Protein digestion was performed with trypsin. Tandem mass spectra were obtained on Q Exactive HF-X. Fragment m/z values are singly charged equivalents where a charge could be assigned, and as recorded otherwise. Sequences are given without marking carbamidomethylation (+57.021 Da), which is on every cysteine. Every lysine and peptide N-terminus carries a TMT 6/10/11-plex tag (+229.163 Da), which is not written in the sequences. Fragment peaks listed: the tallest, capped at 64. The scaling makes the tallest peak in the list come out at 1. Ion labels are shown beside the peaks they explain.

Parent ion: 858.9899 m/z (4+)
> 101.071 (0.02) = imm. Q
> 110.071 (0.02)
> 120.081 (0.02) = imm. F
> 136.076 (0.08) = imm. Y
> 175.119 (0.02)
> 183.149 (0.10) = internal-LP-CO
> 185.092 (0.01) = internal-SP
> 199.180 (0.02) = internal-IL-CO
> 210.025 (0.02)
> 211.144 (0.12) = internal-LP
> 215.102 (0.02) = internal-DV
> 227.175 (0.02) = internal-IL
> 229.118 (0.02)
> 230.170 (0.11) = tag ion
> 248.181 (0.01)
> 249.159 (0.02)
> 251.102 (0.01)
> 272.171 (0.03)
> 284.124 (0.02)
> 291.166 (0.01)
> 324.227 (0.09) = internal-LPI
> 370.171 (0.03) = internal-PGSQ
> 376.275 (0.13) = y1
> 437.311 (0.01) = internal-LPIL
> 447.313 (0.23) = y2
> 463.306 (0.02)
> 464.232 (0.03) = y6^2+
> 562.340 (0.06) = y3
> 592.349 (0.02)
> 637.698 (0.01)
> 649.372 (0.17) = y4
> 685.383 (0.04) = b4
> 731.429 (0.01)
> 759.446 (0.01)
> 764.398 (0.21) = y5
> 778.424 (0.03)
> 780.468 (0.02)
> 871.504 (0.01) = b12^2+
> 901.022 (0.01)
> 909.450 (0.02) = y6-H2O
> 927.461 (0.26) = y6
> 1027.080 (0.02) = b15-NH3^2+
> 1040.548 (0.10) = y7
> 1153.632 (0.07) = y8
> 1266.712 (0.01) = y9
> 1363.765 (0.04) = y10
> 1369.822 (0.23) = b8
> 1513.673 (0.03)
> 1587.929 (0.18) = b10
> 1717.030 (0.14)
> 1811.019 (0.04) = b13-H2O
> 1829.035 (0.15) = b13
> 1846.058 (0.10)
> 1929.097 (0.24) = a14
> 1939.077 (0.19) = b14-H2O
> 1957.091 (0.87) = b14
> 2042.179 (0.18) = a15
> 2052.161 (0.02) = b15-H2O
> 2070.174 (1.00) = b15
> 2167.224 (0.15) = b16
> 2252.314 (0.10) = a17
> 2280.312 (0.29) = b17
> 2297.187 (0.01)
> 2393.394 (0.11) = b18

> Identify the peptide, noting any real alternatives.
{"RSPDVLKDFAPGSQLPILLYDSDAK": "99%"}

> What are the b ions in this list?
b4, b8, b10, b12, b13, b14, b15, b16, b17 and b18.

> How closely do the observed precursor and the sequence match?
m/z (calc) = 858.9891; error = +0.9 ppm.